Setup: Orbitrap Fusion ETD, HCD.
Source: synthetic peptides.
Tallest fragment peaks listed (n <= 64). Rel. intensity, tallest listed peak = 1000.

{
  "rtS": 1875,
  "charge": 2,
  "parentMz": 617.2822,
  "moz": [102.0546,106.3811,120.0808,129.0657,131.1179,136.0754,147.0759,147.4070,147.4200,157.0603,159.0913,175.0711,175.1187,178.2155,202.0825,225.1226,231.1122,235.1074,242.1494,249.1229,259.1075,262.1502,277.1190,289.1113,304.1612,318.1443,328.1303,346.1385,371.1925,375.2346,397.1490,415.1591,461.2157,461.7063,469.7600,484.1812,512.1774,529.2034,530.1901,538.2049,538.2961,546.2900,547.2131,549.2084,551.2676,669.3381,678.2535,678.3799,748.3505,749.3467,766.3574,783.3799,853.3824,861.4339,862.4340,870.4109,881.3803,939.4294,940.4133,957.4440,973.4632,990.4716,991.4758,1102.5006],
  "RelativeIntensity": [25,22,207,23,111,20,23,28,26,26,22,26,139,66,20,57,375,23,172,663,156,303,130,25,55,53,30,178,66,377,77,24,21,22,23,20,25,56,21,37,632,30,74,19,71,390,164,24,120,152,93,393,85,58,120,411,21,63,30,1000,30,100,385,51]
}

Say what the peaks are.
102.0546 [a1], 120.0808 [Imm-F], 136.0754 [Imm-Y], 147.0759 [SS-CO internal], 157.0603 [SS-H2O internal], 175.0711 [SS internal], 175.1187 [y1], 202.0825 [SN internal], 235.1074 [FS internal], 249.1229 [a2], 259.1075 [b2-H2O], 262.1502 [y2], 277.1190 [b2], 289.1113 [SSN internal], 346.1385 [b3-H2O], 375.2346 [y3], 538.2961 [y4], 547.2131 [b5-H2O], 669.3381 [y5], 678.2535 [b6-H2O], 766.3574 [y6-NH3], 783.3799 [y6], 853.3824 [y7-NH3], 870.4109 [y7], 939.4294 [y8-H2O], 940.4133 [y8-NH3], 957.4440 [y8]

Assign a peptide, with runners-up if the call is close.
- EFSSNMYLSR | 0.99
Probably mixed in: LQELSDLEER, charge 2, m/z 616.31; its peaks: 242.1494 [b2], 304.1612 [y2], 371.1925 [b3], 546.2900 [y4], 748.3505 [y6], 861.4339 [y7], 990.4716 [y8]